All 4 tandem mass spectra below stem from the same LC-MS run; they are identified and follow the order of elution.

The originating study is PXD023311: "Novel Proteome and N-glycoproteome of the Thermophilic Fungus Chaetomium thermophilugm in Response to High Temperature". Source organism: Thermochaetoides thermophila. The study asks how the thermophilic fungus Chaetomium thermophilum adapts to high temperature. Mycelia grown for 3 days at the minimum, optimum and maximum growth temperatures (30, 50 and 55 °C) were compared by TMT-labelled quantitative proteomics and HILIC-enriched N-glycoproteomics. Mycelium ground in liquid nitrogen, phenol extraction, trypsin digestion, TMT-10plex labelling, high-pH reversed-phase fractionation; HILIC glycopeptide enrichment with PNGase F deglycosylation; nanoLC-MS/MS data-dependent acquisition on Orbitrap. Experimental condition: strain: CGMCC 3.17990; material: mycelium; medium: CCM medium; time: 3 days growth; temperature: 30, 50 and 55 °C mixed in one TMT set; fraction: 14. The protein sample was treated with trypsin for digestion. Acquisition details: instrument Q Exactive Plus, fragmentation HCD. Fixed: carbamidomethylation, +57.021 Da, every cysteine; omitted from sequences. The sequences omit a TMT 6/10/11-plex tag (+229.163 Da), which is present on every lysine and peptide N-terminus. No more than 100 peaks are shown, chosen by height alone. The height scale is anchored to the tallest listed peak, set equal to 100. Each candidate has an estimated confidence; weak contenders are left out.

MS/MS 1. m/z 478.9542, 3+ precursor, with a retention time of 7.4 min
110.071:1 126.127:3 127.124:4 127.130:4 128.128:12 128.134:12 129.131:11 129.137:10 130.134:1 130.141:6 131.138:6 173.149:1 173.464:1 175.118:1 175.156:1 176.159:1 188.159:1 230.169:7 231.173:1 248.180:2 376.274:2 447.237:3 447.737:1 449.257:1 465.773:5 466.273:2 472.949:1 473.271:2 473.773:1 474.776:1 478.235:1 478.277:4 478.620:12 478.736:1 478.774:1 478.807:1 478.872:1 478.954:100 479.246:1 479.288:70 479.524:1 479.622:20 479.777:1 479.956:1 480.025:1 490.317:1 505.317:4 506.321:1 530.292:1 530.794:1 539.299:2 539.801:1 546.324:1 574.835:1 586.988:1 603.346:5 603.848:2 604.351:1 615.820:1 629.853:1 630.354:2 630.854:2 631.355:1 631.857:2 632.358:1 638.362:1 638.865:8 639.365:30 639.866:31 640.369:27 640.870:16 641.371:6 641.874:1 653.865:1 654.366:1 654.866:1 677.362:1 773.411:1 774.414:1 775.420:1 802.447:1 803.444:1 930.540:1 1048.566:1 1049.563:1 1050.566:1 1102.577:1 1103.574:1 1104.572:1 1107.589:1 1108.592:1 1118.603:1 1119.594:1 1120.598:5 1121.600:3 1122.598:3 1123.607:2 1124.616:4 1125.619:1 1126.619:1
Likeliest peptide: GGGKGDEK
Certainty: 90%
Species: Chaetomium thermophilum
Neutral mass: 1433.841 Da
Labelled peaks: reporter ion at 126.127 | reporter ion at 127.124 | reporter ion at 127.130 | reporter ion at 128.128 | reporter ion at 128.134 | reporter ion at 129.131 | reporter ion at 129.137 | reporter ion at 130.134 | reporter ion at 130.141 | reporter ion at 131.138 | intact tag at 230.169 | intact tag 13C at 231.173 | y1 at 376.274 | b6++ at 465.773 | b6++ 13C at 466.273 | precursor-H2O+++ at 472.949 | precursor+++ at 478.954 | precursor+++ 13C at 479.288 | precursor+++ 13C2 at 479.622 | precursor+++ 13C3 at 479.956 | y2 at 505.317 | y2 13C at 506.321 | b7++ at 530.292 | b7++ 13C at 530.794 | y6++ at 546.324 | y7++ at 574.835 | y4 at 677.362 | b6 at 930.540

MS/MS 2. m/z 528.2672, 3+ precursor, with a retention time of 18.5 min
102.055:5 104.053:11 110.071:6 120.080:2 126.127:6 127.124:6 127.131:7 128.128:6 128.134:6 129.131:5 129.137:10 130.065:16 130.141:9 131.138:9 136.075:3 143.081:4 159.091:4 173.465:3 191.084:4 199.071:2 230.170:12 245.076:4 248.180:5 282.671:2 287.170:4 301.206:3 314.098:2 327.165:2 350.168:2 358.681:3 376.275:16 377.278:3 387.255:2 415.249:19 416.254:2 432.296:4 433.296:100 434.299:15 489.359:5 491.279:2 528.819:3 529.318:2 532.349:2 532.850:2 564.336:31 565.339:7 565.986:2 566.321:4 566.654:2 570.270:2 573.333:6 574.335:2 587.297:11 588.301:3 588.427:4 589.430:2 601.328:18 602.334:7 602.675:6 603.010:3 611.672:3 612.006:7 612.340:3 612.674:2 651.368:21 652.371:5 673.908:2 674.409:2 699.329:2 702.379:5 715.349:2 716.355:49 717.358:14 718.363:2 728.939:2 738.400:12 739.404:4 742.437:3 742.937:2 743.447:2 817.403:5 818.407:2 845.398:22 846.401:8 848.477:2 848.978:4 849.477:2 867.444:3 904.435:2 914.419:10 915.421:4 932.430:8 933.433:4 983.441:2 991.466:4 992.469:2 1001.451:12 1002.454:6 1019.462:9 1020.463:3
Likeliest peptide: ANWDESSMGK
Certainty: 99%
Species: Chaetomium thermophilum
Neutral mass: 1581.780 Da
Labelled peaks: imm E at 102.055 | imm M at 104.053 | reporter ion at 126.127 | reporter ion at 127.124 | reporter ion at 127.131 | reporter ion at 128.128 | reporter ion at 128.134 | reporter ion at 129.131 | reporter ion at 129.137 | reporter ion at 130.141 | reporter ion at 131.138 | imm W at 159.091 | intact tag at 230.170 | DE internal at 245.076 | y3++ at 282.671 | b1 at 301.206 | y1 at 376.275 | y1 13C at 377.278 | a2 at 387.255 | b2 at 415.249 | b2 13C at 416.254 | y2 at 433.296 | y2 13C at 434.299 | y3 at 564.336 | y3 13C at 565.339 | a3 at 573.333 | a3 13C at 574.335 | b3 at 601.328 | b3 13C at 602.334 | y4 at 651.368 | y4 13C at 652.371 | b4-NH3 at 699.329 | b4 at 716.355 | b4 13C at 717.358 | b4 13C2 at 718.363 | y5 at 738.400 | y5 13C at 739.404 | a5 at 817.403 | a5 13C at 818.407 | b5 at 845.398 | b5 13C at 846.401 | y6 at 867.444 | a6 at 904.435 | b6-H2O at 914.419 | b6-H2O 13C at 915.421 | b6 at 932.430 | b6 13C at 933.433 | a7 at 991.466 | a7 13C at 992.469 | b7-H2O at 1001.451 | b7-H2O 13C at 1002.454 | b7 at 1019.462 | b7 13C at 1020.463

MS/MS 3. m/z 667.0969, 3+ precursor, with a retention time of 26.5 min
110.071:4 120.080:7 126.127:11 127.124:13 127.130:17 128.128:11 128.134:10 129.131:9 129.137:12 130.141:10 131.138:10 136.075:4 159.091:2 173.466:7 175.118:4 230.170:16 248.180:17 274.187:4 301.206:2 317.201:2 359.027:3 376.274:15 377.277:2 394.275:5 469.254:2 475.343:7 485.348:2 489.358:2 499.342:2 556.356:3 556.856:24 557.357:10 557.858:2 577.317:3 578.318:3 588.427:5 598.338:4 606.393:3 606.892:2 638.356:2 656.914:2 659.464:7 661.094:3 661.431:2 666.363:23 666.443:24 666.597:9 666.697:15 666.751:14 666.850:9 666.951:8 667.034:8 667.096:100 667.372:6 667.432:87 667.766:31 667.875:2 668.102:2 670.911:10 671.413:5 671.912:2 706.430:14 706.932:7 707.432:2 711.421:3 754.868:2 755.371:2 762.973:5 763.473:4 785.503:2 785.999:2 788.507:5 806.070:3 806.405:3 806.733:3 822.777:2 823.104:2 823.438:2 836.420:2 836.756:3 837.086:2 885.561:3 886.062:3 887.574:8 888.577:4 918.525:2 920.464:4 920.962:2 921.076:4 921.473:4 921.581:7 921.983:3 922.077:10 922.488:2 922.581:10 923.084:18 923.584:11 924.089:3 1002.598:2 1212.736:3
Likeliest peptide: SIKPLDVEAIVK
Certainty: 99%
Species: Chaetomium thermophilum
Neutral mass: 1998.269 Da
Labelled peaks: reporter ion at 126.127 | reporter ion at 127.124 | reporter ion at 127.130 | reporter ion at 128.128 | reporter ion at 128.134 | reporter ion at 129.131 | reporter ion at 129.137 | reporter ion at 130.141 | reporter ion at 131.138 | intact tag at 230.170 | b1 at 317.201 | y1 at 376.274 | y1 13C at 377.277 | b3++ at 394.275 | y2 at 475.343 | b5++ at 499.342 | b6++ at 556.856 | b6++ 13C at 557.357 | b6++ 13C2 at 557.858 | y3 at 588.427 | b7++ at 606.393 | b7++ 13C at 606.892 | y4 at 659.464 | precursor-H2O+++ at 661.094 | precursor-H2O+++ 13C at 661.431 | precursor+++ at 667.096 | precursor+++ 13C at 667.432 | precursor+++ 13C2 at 667.766 | precursor+++ 13C3 at 668.102 | b8++ at 670.911 | b8++ 13C at 671.413 | b8++ 13C2 at 671.912 | b9++ at 706.430 | b9++ 13C at 706.932 | b9++ 13C2 at 707.432 | b10++ at 762.973 | b10++ 13C at 763.473 | y10++ at 785.503 | y10++ 13C at 785.999 | y5 at 788.507 | y6 at 887.574 | y6 13C at 888.577 | y7 at 1002.598 | y9 at 1212.736

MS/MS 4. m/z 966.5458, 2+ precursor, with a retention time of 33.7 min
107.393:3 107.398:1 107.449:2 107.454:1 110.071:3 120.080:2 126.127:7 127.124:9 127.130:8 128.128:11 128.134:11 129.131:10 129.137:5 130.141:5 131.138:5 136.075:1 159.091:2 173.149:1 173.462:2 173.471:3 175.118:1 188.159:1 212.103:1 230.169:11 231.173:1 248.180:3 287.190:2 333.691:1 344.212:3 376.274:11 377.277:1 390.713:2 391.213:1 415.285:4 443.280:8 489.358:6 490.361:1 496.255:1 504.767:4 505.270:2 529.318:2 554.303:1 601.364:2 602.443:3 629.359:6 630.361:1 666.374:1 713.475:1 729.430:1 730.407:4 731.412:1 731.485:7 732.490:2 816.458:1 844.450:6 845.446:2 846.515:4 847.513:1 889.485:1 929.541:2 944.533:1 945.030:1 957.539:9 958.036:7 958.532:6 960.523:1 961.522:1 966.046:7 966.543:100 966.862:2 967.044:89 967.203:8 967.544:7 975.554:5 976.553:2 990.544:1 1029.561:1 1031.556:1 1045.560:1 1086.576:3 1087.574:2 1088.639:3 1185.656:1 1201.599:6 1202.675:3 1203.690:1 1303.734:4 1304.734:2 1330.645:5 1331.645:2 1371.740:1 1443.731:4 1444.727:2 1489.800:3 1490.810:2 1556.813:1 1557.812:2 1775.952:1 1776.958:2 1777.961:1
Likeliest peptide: GGVWTNIEDEILK
Certainty: 99%
Species: Chaetomium thermophilum
Neutral mass: 1931.077 Da
Labelled peaks: reporter ion at 126.127 | reporter ion at 127.124 | reporter ion at 127.130 | reporter ion at 128.128 | reporter ion at 128.134 | reporter ion at 129.131 | reporter ion at 129.137 | reporter ion at 130.141 | reporter ion at 131.138 | imm W at 159.091 | intact tag at 230.169 | intact tag 13C at 231.173 | b1 at 287.190 | b2 at 344.212 | y1 at 376.274 | y1 13C at 377.277 | a3 at 415.285 | b3 at 443.280 | y2 at 489.358 | y2 13C at 490.361 | a4 at 601.364 | y3 at 602.443 | b4 at 629.359 | b4 13C at 630.361 | y4-H2O at 713.475 | b5 at 730.407 | b5 13C at 731.412 | y4 at 731.485 | y4 13C at 732.490 | a6 at 816.458 | b6 at 844.450 | b6 13C at 845.446 | y5 at 846.515 | y5 13C at 847.513 | a7 at 929.541 | b7 at 957.539 | precursor++ at 966.543 | precursor++ 13C at 967.044 | precursor++ 13C2 at 967.544 | y6 at 975.554 | y6 13C at 976.553 | b8 at 1086.576 | b8 13C at 1087.574 | y7 at 1088.639 | y8-NH3 at 1185.656 | b9 at 1201.599 | y8 at 1202.675 | y9 at 1303.734 | y9 13C at 1304.734 | b10 at 1330.645 | b10 13C at 1331.645 | b11 at 1443.731 | b11 13C at 1444.727 | y10 at 1489.800 | y10 13C at 1490.810 | b12 at 1556.813 | b12 13C at 1557.812